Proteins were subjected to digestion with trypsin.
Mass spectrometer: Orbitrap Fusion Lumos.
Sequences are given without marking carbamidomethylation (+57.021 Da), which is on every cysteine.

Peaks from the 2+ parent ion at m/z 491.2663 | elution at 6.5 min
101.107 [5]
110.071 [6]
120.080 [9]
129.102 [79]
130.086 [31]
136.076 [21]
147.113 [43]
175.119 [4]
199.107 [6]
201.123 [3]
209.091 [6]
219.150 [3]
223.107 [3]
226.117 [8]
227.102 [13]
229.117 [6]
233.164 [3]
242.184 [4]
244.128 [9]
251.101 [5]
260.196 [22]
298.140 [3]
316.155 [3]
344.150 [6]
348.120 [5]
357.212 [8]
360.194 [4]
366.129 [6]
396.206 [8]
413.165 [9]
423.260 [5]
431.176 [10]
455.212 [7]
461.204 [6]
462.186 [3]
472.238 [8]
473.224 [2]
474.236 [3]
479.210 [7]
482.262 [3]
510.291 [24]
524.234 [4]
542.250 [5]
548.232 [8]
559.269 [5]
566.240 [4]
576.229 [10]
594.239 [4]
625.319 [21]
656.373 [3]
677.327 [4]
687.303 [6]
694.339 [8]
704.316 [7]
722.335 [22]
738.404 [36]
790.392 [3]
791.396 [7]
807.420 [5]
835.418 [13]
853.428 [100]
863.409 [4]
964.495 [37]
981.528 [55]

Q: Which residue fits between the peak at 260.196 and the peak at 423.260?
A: Measured gap 163.064 versus residue mass 163.063: a match to tyrosine (Y).

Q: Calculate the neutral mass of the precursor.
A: 980.518 Da. Working: subtract the proton mass 1.00728 from the m/z, then multiply by 2.

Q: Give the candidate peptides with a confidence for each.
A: KDLDSYLK
ID confidence: near certain
Next best: none found

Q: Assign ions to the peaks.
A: y1 at 147.113, y2 at 260.196, y3 at 423.260, y4 at 510.291, y5 at 625.319, y6 at 738.404, y7 at 853.428, b2 at 244.128, b3 at 357.212, b4 at 472.238, b5 at 559.269, b6 at 722.335, b7 at 835.418, y1-H2O at 129.102, y1-NH3 at 130.086, y2-H2O at 242.184, b2-H2O at 226.117, b2-NH3 at 227.102, b4-NH3 at 455.212, b5-NH3 at 542.250, a1 at 101.107, a6 at 694.339, a7 at 807.420, precursor-H2O++ at 482.262, precursor at 981.528, int DL-CO at 201.123, int SY-CO at 223.107, int DL at 229.117, int SY at 251.101, int DSY-H2O at 348.120, int DSY at 366.129, int DLDS at 431.176, int LDSY at 479.210, Y immonium at 136.076

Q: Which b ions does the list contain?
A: b2, b3, b4, b5, b6 and b7.

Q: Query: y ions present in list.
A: y1, y2, y3, y4, y5, y6 and y7.